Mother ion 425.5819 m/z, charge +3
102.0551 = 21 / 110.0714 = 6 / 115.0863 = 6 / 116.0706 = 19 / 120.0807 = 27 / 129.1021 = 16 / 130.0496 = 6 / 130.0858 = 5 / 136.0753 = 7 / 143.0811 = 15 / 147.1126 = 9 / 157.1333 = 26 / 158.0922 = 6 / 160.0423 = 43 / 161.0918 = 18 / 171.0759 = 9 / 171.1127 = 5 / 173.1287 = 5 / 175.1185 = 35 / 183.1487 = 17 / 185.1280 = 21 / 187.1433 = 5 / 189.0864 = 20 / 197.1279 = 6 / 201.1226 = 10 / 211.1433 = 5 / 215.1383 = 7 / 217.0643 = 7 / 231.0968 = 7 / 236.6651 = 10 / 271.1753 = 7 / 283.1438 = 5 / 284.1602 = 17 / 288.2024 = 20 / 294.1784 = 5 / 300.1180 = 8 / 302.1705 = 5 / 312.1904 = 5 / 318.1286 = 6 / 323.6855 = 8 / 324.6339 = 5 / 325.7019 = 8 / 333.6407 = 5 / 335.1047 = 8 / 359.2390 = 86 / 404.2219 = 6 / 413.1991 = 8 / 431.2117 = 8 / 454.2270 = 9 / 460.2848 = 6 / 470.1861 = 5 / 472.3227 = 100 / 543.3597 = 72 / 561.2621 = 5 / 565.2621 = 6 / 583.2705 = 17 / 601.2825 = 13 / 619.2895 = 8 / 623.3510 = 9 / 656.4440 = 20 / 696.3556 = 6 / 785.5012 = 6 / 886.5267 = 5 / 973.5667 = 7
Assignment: STISTELALALR
Conf.: very strong
Chemical formula: C55H99N15O19; Precursor mass error: -0.2 ppm; Protein: Cytosolic Fe-S cluster assembly factor NUBP2 (NUBP2, Q9Y5Y2); Protein's organism: Homo sapiens; Precursor neutral mass: 1273.724 Da
Marked peaks:
y1: 175.1185
y2: 288.2024
y3: 359.2390
y4: 472.3227
y4²⁺: 236.6651
y5: 543.3597
y6: 656.4440
y8: 886.5267
y9: 973.5667
b2: 189.0864
b3: 302.1705
b6: 619.2895
y1-NH3: 158.0922
y2-NH3: 271.1753
b2-H2O: 171.0759
b3-H2O: 284.1602
b6-H2O: 601.2825
a2: 161.0918
internal-LA-CO: 157.1333
internal-IS-CO: 173.1287
internal-LA: 185.1280
internal-TI-CO: 187.1433
internal-TI-H2O: 197.1279
internal-IS: 201.1226
internal-TI: 215.1383
internal-TE: 231.0968
internal-STE-H2O: 300.1180
internal-STE: 318.1286
internal-ISTE: 431.2117
E immonium: 102.0551

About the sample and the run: The sample was taken from Homo sapiens. Recorded for this sample: material: primary fallopian tube epithelial cells. Peptides were produced with trypsin as the protease. Which fragmentation method? HCD.